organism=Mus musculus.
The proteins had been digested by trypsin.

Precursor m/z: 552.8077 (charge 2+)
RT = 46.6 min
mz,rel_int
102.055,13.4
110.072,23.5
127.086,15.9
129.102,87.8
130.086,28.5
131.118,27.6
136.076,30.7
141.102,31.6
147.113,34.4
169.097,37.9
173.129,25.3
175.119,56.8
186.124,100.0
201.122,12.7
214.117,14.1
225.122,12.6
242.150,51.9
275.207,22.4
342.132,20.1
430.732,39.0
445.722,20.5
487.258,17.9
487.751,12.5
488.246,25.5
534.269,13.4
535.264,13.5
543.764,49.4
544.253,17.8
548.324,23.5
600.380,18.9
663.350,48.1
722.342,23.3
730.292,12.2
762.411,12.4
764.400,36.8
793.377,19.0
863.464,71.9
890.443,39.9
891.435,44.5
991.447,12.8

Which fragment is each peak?
147.113 y1; 275.207 y2; 548.324 y4; 764.400 y6; 863.464 y7; 242.150 b2; 129.102 y1-H2O; 130.086 y1-NH3; 487.258 y8-H2O 2+; 487.751 y8-NH3 2+; 225.122 b2-NH3; 102.055 Imm-E

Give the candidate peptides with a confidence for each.
IQVSELC[Carbamidomethyl]KK [secure, 99%]